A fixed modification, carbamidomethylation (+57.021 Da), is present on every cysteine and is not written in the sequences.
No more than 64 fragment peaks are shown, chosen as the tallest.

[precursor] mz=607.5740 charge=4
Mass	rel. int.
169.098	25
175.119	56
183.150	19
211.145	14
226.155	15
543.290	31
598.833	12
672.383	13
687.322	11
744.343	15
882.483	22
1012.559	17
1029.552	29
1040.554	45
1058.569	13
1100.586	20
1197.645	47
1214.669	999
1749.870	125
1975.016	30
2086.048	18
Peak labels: y1+ +R (175.119), y5+ (687.322), y6+ +G (744.343), y16+ (1749.870), y18+ +PK (1975.016), b2+ +PL (211.145), y19-H2O+ (2086.048), a2+ (183.150)
Best candidate: PLLEPKPEALRPAAAEGPYHDR
Confidence: 90%
Also possible: nothing close
Molecular formula: C109H171N31O32
Intensity explained: 18%
Bond coverage: 6 of 21
Source protein: D-lactate dehydrogenase (cytochrome) (SRIMR7_04535, A0ABY3YUR1)
Location: 2-23
Taxon: Streptomyces rimosus
Residues whose order the peaks leave open: P1-L2, L3-E4, P5-K6, P7-E16, P18-D21

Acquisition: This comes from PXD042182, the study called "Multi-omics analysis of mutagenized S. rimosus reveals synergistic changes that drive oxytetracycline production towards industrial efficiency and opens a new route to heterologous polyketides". Sample organism: Streptomyces rimosus subsp. rimosus. The proteins had been digested by trypsin. Spectrometer: Q Exactive HF. These are deconvoluted peaks, so an ion of higher charge, the precursor included, can appear at its 1+ m/z.